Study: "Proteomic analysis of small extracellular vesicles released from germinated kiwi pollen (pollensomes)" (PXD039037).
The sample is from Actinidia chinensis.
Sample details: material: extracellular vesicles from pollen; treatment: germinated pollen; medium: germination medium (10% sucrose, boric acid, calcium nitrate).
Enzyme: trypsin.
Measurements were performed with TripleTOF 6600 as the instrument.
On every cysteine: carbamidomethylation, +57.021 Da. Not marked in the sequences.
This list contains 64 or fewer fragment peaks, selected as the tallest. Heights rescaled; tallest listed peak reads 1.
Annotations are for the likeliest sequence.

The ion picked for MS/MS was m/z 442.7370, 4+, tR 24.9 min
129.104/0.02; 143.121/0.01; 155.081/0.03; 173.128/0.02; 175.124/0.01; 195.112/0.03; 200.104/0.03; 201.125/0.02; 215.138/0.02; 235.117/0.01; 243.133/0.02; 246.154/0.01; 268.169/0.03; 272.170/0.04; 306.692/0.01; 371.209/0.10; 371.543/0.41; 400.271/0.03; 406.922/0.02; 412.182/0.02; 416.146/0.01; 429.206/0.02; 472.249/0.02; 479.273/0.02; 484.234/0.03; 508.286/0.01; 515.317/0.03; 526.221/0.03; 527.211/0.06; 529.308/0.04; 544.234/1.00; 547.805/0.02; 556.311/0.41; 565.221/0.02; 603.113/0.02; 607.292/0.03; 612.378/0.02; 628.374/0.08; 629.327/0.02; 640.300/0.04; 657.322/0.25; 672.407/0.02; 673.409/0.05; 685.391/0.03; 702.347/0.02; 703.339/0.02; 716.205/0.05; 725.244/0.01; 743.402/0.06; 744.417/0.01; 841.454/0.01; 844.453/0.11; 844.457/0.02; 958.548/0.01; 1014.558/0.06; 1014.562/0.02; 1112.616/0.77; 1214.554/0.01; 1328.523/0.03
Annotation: int PG at 155.081, int LT at 215.138, y2 at 272.170, y10 3+ at 371.209, y3 at 400.271, b4-NH3 at 412.182, b4 at 429.206, y8 2+ at 479.273, b5-H2O at 526.221, b5-NH3 at 527.211, y4 at 529.308, b5 at 544.234, y10-NH3 2+ at 547.805, y10 2+ at 556.311, y5 at 628.374, a6 at 629.327, b6-NH3 at 640.300, b6 at 657.322, y6 at 743.402, y7 at 844.453, y9 at 1014.558
Peptide matches:
1) KGENDLPGLTDVEKPR - 0.99
Mods: none
Formula: C75H126N22O27
Explained intensity: 56%
Cleavages seen: 11 of 15
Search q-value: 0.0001
Order not shown by the fragments: K1-N4, P15-R16